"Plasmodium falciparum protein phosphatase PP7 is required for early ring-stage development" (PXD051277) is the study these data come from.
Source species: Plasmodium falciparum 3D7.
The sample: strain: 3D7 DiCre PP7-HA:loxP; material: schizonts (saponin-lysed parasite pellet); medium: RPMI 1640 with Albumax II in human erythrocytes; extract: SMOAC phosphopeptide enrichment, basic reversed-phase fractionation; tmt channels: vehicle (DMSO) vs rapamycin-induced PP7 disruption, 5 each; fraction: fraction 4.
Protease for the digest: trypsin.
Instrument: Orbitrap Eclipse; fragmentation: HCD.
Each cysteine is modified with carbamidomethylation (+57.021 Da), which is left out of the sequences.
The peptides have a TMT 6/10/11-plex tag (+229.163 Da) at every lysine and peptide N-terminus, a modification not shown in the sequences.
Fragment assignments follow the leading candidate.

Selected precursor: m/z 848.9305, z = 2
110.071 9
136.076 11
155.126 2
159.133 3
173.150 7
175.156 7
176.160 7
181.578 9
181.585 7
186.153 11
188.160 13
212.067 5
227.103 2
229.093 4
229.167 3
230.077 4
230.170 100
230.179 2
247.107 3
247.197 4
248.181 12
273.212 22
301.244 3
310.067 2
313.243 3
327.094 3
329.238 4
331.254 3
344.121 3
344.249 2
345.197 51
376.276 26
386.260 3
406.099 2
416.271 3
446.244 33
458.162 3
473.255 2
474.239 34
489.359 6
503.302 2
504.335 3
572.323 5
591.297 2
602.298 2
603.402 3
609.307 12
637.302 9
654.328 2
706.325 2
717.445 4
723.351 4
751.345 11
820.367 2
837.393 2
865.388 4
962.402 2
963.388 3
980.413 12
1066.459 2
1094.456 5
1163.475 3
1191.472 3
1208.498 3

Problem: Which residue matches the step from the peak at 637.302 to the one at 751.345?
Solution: The step is 114.043; asparagine (N) has residue mass 114.043 and matches it.

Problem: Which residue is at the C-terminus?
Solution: It is lysine (K).

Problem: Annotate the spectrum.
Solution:
136.076,imm(Y)
229.093,internal-NN
230.077,internal-ND
230.170,whole tag
344.121,internal-NND
345.197,b1
376.276,y1
446.244,a2
458.162,internal-NNDN
474.239,b2
489.359,y2
603.402,y3
609.307,a3
637.302,b3
717.445,y4
723.351,a4
751.345,b4
837.393,a5
865.388,b5
962.402,b6-H2O
963.388,b6-NH3
980.413,b6
1066.459,a7
1094.456,b7
1191.472,b8-NH3
1208.498,b8

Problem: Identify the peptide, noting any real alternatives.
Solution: DEYNNDNNIK - high, 99%

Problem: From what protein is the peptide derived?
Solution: Rhoptry protein (PF3D7_1229300, Q8I5C6), residues 266 to 275.

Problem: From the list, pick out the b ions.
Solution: b1, b2, b3, b4, b5, b6, b7 and b8.

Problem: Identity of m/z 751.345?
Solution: What appears at m/z 751.345 is b4, namely the first 4 residues (DEYN), charge 1+.